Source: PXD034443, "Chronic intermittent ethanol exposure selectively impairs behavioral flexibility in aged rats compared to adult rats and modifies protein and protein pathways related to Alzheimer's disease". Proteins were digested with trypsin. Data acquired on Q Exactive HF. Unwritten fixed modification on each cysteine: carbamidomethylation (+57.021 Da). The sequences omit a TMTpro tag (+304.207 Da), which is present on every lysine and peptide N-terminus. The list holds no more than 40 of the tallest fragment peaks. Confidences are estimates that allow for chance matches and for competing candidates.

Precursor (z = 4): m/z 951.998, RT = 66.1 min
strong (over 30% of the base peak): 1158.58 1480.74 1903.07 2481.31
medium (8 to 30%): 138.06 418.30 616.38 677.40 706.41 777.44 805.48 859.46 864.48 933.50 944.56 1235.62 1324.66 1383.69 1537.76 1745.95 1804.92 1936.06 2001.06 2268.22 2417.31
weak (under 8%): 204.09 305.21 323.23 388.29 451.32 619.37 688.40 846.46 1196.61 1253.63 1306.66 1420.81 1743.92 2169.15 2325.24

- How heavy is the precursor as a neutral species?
  It comes to 3803.963 Da, via (m/z − 1.00728) × 4.

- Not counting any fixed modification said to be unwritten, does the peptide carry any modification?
  Yes. To be listed: oxidation on M14.

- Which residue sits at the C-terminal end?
  Arginine [R].

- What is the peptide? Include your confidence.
  * ISNSASSSGTGAPM(ox)KPAVGPPQPSDQDTLVQR 0.99

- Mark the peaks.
  1158.58 y10, 1480.74 y13, 2481.31 y20, 1383.69 y12, 777.44 b5, 1537.76 y14, 2417.31 y20-CH4SO, 864.48 b6, 677.40 PM(ox)K internal, 1324.66 b12, 859.46 y7, 616.38 y5, 1804.92 y17, 2268.22 b18, 706.41 b4, 2001.06 b15, 1235.62 b11-H2O, 944.56 PM(ox)KPAV internal, 933.50 b7-H2O, 418.30 b1, 2325.24 b19, 688.40 b4-H2O, 1253.63 b11, 619.37 b3, 1306.66 b12-H2O, 305.21 cleaved tag, 2169.15 b17, 1196.61 b10, 846.46 b6-H2O

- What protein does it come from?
  PDZ and LIM domain protein 5 (Pdlim5, Q62920), residues 371 to 402.

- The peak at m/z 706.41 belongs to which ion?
  m/z 706.41 is b4: the first 4 residues (ISNS), charge 1+.

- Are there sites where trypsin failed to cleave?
  Zero.

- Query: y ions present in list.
  y5, y7, y10, y12, y13, y14, y17 and y20.